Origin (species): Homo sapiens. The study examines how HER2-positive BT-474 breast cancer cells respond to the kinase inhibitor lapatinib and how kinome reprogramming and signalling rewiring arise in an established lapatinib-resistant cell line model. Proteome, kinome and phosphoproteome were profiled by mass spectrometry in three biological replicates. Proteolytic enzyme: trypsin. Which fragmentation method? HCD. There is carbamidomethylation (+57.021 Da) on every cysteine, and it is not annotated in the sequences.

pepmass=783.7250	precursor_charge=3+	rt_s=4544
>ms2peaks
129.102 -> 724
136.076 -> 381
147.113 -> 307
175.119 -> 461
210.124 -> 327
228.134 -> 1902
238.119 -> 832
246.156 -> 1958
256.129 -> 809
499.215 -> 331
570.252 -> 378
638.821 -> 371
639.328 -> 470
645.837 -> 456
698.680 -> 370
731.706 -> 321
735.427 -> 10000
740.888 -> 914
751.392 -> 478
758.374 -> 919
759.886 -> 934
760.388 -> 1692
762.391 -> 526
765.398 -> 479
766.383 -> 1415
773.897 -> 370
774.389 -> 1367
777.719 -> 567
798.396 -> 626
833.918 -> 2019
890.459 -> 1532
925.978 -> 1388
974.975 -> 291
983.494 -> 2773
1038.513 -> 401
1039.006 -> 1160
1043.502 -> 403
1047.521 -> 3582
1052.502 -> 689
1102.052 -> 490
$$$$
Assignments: 175.119 -> y1 +R, 246.156 -> y2 +A, 740.888 -> y13 2+, 798.396 -> y14 2+ +D, 833.918 -> y15 2+ +A, 890.459 -> y16 2+ +I, 925.978 -> y17 2+ +A, 983.494 -> y18 2+ +D, 1047.521 -> y19 2+ +Q, 698.680 -> y19 3+, 731.706 -> y20 3+ +V, 256.129 -> b2 +(+42.01)-NV, 499.215 -> b4 +QD, 570.252 -> b5 +A, 1052.502 -> b19 2+, 974.975 -> y18-NH3 2+, 1038.513 -> y19-H2O 2+, 1039.006 -> y19-NH3 2+, 238.119 -> b2-H2O, 1043.502 -> b19-H2O 2+, 228.134 -> a2, 777.719 -> precursor-H2O 3+
Best candidate: (+42.01)-NVQDAIADAEQRGEHALKDAR, 90%
Modified residues: acetylation on the N-terminus
Precursor error: +2.7 ppm
Bonds covered: 10 of 20
From protein: Keratin, type II cytoskeletal 2 epidermal (KRT2, P35908)
Taxon: Homo sapiens
Precursor neutral mass: 2348.153 Da